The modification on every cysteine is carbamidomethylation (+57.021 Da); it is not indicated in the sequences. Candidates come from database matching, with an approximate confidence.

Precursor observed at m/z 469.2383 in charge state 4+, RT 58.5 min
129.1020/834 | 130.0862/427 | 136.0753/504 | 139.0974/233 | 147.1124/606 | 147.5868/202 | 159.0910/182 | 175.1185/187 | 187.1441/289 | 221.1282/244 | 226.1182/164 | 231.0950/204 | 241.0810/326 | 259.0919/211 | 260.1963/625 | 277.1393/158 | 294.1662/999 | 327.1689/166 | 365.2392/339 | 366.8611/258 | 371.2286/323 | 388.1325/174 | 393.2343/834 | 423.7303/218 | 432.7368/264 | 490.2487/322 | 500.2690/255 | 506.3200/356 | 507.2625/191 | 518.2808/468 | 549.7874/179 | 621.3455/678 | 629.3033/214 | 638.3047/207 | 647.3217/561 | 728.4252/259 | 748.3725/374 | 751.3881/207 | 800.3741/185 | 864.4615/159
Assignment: RHVLDKDDFTEEELK
Conf.: confident, 99%
Elemental formula: C81H128N22O29
Share of listed intensity explained: 74%
Bonds covered: 11 of 14
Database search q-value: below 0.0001
Source protein: Protein disulfide-isomerase (MEDL_18638, A0A8S3RB33)
Species: Mytilus edulis
Precursor neutral mass: 1872.924 Da
Peak labels:
147.11  y(1)
260.20  y(2)
518.28  y(4)
647.32  y(5)
748.37  y(6)
294.17  b(2)
147.59  b(2)^2
393.23  b(3)
506.32  b(4)
621.35  b(5)
864.46  b(7)
432.74  b(7)^2
490.25  b(8)^2
327.17  b(8)^3
129.10  y(1)-18
130.09  y(1)-17
371.23  y(3)-18
500.27  y(4)-18
277.14  b(2)-17
423.73  b(7)-18^2
365.24  a(3)
231.10  internal TE
241.08  internal EE-18
259.09  internal EE
388.13  internal EEE

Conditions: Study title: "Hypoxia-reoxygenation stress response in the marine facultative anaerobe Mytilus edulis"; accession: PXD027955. The sample was prepared from Mytilus edulis. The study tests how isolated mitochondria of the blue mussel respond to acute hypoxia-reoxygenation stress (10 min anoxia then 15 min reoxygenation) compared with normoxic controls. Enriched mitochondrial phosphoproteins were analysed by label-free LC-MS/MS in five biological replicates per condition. Sample conditions: material: digestive gland mitochondria; extract: phosphoprotein enrichment; treatment: normoxic control. The proteins underwent trypsin digestion. Instrument: Q Exactive.